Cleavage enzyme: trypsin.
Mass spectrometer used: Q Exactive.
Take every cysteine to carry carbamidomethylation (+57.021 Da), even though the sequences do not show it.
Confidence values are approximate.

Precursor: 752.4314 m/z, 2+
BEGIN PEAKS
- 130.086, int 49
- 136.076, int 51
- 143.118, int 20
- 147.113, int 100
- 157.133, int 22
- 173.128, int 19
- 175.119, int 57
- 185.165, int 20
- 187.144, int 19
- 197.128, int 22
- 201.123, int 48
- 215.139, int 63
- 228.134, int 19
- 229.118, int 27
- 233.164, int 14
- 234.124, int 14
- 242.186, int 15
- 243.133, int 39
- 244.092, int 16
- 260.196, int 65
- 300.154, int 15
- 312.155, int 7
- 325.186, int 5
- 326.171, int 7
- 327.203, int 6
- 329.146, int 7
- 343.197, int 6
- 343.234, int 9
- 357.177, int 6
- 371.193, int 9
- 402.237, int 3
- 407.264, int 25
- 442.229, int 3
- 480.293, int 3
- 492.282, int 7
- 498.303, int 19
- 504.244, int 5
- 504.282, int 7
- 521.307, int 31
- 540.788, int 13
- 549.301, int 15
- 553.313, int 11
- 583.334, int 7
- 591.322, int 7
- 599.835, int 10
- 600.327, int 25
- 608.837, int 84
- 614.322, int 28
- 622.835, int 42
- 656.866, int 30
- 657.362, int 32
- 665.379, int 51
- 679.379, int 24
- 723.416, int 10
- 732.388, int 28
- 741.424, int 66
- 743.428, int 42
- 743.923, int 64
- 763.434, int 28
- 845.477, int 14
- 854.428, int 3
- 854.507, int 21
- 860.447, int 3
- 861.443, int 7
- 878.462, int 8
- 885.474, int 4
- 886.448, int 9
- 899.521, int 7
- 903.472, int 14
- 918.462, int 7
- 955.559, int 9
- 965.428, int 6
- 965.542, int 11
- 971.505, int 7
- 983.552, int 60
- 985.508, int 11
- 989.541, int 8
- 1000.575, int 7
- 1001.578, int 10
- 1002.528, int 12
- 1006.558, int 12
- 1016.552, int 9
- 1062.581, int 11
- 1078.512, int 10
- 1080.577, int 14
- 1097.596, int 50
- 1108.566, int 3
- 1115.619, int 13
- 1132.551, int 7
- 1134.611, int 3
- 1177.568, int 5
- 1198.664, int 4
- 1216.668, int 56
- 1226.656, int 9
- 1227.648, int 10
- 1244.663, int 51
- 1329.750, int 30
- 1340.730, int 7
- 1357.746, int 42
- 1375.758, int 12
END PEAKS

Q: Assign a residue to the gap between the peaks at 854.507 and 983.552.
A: Spacing 129.045 -> glutamine (Q) with deamidation, residue mass 129.043.

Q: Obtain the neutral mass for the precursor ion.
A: 1502.848 Da, the result of (m/z minus 1.00728) times 2.

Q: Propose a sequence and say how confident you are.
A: ELVRKDLQ[Deamidated]NFLK
Posterior probability: 99%
Competing matches: -

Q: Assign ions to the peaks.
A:
130.09  y1-NH3
147.11  y1
201.12  internal DL-CO
215.14  a2
229.12  internal DL
242.19  y2-H2O
243.13  b2
244.09  internal Q[Deamidated]N
260.20  y2
357.18  internal LQ[Deamidated]N
407.26  y3
480.29  b4-H2O
492.28  b8 2+
498.30  b4
504.24  internal LQ[Deamidated]NF
504.28  y4-NH3
521.31  y4
540.79  b9-NH3 2+
549.30  b9 2+
614.32  b10-NH3 2+
622.84  b10 2+
679.38  b11 2+
723.42  b6-H2O
741.42  b6
743.43  precursor-H2O 2+
743.92  precursor-NH3 2+
763.43  y6
854.51  b7
860.45  y7-H2O
861.44  y7-NH3
878.46  y7
955.56  a8
965.54  b8-H2O
983.55  b8
1006.56  y8
1080.58  b9-NH3
1097.60  b9
1216.67  a10
1226.66  b10-H2O
1244.66  b10
1329.75  a11
1340.73  b11-NH3
1357.75  b11

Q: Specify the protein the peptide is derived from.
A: Protein S100-A9 (S100A9, P06702), residues 39 to 50.

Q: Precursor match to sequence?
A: Calc. m/z 752.4301, error +1.7 ppm.

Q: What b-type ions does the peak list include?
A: b2, b4, b6, b7, b8, b9, b10 and b11.